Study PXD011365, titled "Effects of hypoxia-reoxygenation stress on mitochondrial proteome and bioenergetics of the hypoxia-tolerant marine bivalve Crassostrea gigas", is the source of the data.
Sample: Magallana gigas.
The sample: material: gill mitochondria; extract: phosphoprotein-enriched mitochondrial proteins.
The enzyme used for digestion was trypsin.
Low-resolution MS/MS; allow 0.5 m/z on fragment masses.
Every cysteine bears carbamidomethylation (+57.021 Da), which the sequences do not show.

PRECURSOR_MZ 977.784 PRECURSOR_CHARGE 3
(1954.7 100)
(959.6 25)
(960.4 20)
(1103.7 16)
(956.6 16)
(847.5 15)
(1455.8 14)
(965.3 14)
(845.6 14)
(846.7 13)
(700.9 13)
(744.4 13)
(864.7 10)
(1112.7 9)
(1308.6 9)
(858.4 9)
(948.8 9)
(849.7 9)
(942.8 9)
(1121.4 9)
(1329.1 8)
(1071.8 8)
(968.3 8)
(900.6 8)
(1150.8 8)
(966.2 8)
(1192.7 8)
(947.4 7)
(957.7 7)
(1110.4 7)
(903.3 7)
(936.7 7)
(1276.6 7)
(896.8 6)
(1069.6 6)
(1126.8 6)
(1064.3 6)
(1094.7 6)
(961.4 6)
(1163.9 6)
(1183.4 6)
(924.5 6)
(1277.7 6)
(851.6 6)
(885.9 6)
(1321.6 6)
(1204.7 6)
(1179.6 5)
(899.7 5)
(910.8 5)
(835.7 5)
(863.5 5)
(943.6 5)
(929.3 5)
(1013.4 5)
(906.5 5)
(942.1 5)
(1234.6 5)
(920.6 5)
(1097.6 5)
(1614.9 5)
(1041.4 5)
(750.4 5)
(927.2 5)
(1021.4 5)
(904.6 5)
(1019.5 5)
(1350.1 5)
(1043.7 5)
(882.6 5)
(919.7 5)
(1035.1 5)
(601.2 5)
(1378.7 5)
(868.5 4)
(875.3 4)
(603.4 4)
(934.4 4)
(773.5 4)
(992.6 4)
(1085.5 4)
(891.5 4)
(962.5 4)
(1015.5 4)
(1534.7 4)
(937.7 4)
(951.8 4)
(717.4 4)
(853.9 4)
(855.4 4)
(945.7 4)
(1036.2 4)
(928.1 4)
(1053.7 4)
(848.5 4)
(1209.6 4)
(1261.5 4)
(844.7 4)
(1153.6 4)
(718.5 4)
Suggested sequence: TLFWCPITNAGSEGYLEM[+15.9949]TPEEELK
Certainty: confident, 99%
Formula: C130H195N29O44S2
Calculated mass: 2930.3354 Da
Matched intensity: 15%
Backbone bonds with an ion: 11 of 24
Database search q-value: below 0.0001
Fragment ions: 744.4 is y6+ | 845.6 is y7+ | 992.6 is y8+ | 1121.4 is y9+ | 1234.6 is y10+ | 864.7 is y15++ | 1112.7 is y20++ | 1192.7 is y21++ | 1019.5 is b8+ | 1204.7 is b10+ | 1261.5 is b11+ | 1534.7 is b14+ | 849.7 is b15++ | 1103.7 is y20-H2O++ or y9-H2O+